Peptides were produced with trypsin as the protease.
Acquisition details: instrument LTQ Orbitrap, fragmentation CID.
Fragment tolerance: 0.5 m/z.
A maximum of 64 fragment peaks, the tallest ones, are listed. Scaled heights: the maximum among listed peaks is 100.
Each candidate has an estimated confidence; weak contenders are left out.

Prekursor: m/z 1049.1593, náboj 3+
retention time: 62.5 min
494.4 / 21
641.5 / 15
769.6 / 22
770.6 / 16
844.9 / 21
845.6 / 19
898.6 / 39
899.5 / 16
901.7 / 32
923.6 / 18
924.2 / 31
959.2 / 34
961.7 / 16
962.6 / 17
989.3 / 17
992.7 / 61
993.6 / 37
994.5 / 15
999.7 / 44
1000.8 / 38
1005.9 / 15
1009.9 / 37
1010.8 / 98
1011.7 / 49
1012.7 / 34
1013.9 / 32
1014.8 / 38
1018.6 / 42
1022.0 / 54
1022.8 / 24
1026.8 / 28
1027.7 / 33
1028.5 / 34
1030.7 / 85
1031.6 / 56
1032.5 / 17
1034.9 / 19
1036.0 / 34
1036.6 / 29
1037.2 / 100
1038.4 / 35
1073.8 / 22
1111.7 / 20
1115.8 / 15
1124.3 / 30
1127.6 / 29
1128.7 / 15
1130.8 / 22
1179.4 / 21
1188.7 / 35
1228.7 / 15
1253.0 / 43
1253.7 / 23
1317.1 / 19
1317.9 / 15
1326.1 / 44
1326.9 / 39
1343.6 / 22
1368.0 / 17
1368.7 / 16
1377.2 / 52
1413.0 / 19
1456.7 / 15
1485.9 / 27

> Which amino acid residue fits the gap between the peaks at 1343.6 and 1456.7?
The residue mass of leucine or isoleucine (L/I) is 113.1, which matches the gap of 113.1.

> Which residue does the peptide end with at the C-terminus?
Arginine [R].

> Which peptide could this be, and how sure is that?
KQVGVDC(cam)QQC(cam)MLEILDTAGTEQFTAM(ox)R 90%

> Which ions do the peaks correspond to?
494.4 [y4+ or b5-H2O+], 641.5 [y5+], 769.6 [y6+], 845.6 [b14++], 898.6 [y7+], 899.5 [y7+ M+1], 999.7 [y8+], 1009.9 [b17++], 1036.6 [b18-H2O++], 1073.8 [b19++], 1115.8 [b20-H2O++ or y19++], 1124.3 [b20++], 1127.6 [y10+], 1128.7 [y10+ M+1], 1228.7 [y11+], 1253.0 [b22++], 1343.6 [y12+], 1377.2 [b24++], 1413.0 [b25++], 1456.7 [y13+]

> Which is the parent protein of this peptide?
small monomeric GTPase (Rap1a, Q3U7U8), residues 42 to 68.

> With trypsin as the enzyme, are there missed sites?
Missed cleavages: 1; C-terminal to K1.